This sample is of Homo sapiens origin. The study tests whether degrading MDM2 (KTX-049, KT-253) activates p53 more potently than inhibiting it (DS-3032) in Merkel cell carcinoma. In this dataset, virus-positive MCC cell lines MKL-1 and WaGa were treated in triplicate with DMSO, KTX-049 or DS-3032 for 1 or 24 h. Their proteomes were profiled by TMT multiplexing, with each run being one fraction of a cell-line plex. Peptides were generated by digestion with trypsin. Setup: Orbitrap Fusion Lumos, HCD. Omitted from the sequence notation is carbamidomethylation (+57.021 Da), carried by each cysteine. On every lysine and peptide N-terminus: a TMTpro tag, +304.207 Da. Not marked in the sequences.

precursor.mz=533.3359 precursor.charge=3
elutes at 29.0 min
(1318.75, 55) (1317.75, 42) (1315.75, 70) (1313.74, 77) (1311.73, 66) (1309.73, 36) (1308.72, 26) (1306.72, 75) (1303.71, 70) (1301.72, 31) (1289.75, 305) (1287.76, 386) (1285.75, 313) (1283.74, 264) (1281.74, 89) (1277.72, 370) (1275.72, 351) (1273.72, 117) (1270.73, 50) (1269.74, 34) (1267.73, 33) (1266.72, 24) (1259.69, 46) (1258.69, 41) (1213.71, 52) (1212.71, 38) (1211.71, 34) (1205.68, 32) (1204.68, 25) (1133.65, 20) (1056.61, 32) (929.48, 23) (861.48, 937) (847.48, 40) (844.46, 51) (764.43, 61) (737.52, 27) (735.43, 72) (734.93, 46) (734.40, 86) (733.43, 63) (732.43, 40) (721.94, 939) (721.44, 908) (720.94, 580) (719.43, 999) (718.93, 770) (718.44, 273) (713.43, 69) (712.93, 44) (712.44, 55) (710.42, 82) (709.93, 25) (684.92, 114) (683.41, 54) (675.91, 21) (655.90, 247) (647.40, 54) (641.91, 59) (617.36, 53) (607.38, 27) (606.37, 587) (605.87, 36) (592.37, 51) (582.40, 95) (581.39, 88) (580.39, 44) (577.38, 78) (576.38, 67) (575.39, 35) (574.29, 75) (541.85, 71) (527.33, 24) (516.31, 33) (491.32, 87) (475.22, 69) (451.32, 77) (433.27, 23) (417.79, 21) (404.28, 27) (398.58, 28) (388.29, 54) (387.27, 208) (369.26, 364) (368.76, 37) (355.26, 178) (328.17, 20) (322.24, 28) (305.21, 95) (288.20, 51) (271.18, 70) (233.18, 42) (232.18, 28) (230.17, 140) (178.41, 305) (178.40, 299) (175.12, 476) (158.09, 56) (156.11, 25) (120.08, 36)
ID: KPFTEVIR 99%
Mods: only the fixed ones
Formula: C62[13C]14H126N14[15N]4O18
Monoisotopic mass: 1596.9849 Da
Backbone bonds with an ion: 7 of 7
Precursor neutral mass: 1596.986 Da
Order taken from the database: none
Interpreted peaks: 175.12 = y1, 288.20 = y2, 387.27 = y3, 516.31 = y4, 617.36 = y5, 764.43 = y6, 861.48 = y7, 737.52 = b1, 369.26 = b1 2+, 417.79 = b2 2+, 491.32 = b3 2+, 541.85 = b4 2+, 606.37 = b5 2+, 655.90 = b6 2+, 712.44 = b7 2+, 158.09 = y1-NH3, 271.18 = y2-NH3, 844.46 = y7-NH3, 527.33 = p-H2O 3+, 475.22 = internal-PFTE, 574.29 = internal-PFTEV, 120.08 = F immonium, 305.21 = intact tag